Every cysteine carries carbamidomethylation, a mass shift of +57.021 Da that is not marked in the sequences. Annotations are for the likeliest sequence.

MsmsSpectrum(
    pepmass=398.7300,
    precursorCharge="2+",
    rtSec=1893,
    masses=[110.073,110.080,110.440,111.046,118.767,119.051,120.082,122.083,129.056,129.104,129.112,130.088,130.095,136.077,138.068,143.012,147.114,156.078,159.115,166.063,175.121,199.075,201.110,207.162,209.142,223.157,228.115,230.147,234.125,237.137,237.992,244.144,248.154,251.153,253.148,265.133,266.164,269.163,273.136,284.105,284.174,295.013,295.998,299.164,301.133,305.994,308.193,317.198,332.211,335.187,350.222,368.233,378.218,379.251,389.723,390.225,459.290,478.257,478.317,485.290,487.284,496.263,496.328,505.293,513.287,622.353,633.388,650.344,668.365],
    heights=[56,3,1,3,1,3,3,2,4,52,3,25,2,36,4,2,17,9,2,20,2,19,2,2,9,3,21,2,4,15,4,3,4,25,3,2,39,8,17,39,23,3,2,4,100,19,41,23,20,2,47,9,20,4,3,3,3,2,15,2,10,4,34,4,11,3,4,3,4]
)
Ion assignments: 147.11 is y1 +K, 284.17 is y2 +H, 496.33 is y4 +VL, 633.39 is y5 +H, 317.20 is y5²⁺, 301.13 is b2 +YH, 513.29 is b4 +VL, 650.34 is b5 +H, 129.10 is y1-H2O, 130.09 is y1-NH3, 266.16 is y2-H2O, 379.25 is y3-H2O, 478.32 is y4-H2O, 273.14 is a2, 485.29 is a4, 622.35 is a5, 389.72 is prec-H2O²⁺, 350.22 is int HVL, 487.28 is int HVLH, 110.07 is imm(H), 136.08 is imm(Y)
Ranked matches:
1. YHVLHK: more likely than not

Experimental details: The biological material was derived from Homo sapiens. Ion dissociation was performed by HCD.